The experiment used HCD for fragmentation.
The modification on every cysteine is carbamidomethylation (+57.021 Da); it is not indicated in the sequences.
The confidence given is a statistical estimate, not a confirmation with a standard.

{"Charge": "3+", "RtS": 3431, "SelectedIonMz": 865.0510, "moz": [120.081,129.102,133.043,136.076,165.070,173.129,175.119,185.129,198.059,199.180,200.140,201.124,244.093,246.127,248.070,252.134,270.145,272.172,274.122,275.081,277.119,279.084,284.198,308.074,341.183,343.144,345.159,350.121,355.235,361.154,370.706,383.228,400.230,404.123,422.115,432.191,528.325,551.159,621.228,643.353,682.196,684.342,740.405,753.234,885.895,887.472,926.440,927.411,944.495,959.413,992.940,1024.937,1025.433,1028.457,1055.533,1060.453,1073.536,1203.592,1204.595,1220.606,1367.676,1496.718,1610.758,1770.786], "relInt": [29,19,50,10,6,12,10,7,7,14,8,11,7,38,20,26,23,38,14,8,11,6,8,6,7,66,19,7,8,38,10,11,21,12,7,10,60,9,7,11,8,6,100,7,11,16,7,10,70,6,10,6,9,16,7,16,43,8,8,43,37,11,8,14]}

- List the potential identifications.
  LSCIAMM[Oxidation]CNEFFEGFPDKQPR (confidence 0.85) or LSCIAM[Oxidation]MCNEFFEGFPDKQPR (confidence 0.10)
The site of the modification is ambiguous.

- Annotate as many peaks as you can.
  120.081: F immonium; 133.043: C(cam) immonium; 173.129: a2; 175.119: y1; 185.129: int IA; 201.124: b2; 244.093: int NE; 246.127: int CI-CO; 248.070: int SC; 272.172: y2; 274.122: int CI; 275.081: int CN; 277.119: int EF; 279.084: int MM[Oxidation]; 308.074: int M[Oxidation]C; 341.183: int PDK; 343.144: b3-H2O; 345.159: int CIA; 350.121: int AMM[Oxidation]; 361.154: b3; 370.706: y6++; 400.230: y3; 404.123: int CNE; 422.115: int M[Oxidation]CN; 432.191: int SCIA; 528.325: y4; 551.159: int M[Oxidation]CNE; 643.353: y5; 684.342: y11++; 740.405: y6; 885.895: y14++; 887.472: y7; 927.411: y15-CH4SO++; 944.495: y8; 959.413: y15++; 992.940: y16-CH4SO++; 1024.937: y16++; 1025.433: y16++ iso1; 1028.457: y17-CH4SO++; 1055.533: y9-H2O; 1060.453: y17++; 1073.536: y9; 1220.606: y10; 1367.676: y11; 1496.718: y12; 1610.758: y13; 1770.786: y14